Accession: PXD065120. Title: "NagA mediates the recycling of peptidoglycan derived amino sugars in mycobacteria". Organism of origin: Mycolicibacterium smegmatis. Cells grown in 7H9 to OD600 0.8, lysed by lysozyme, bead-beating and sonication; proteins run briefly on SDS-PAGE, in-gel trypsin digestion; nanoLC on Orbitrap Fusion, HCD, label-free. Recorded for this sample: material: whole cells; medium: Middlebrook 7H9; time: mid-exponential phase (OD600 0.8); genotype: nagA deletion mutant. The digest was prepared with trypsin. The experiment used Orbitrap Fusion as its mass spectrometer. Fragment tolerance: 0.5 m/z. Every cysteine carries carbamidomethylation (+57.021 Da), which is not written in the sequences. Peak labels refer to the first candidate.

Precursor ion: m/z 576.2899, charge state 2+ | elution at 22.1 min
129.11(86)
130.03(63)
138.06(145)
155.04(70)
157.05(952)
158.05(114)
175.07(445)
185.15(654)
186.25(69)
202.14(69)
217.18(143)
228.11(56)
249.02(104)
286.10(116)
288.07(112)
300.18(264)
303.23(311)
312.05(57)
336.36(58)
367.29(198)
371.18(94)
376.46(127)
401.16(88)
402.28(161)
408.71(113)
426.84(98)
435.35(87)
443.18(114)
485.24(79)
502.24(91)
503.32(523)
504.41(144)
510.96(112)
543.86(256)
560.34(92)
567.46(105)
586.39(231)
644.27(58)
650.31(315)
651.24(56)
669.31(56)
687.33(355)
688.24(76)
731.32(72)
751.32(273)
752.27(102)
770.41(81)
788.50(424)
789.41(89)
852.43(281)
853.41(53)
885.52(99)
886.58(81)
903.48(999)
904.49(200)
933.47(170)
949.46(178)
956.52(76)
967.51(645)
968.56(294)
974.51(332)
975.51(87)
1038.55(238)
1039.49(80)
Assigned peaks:
  157.05 a2 or y1-H2O
  175.07 y1
  185.15 b2
  286.10 y2-NH3
  300.18 b3
  303.23 y2
  376.46 y6 2+
  401.16 b4
  402.28 y3
  426.84 y7 2+
  502.24 b5
  503.32 y4
  504.41 y4 iso1
  567.46 precursor-H2O 2+
  650.31 y5
  651.24 y5 iso1
  751.32 y6
  752.27 y6 iso1
  852.43 y7
  853.41 y7 iso1
  949.46 y8-H2O or a9
  967.51 y8
  968.56 y8 iso1
  1038.55 y9
  1039.49 y9 iso1
Interpretation: LADTTM[Oxidation]TVQR
Confidence: 0.99
Alternative assignments: none
Modifications: oxidation on M6 | Molecular formula: C46H82N14O18S | Monoisotopic mass: 1150.5652 Da | Share of listed intensity explained: 53% | Bond coverage: 9 of 9 | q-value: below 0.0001 | Protein: Maltokinase (mak, A0R6D9) | Residues: 291-300 | Taxon: Mycolicibacterium smegmatis | Observed mass: 1150.565 Da | Stretches of unproven order: none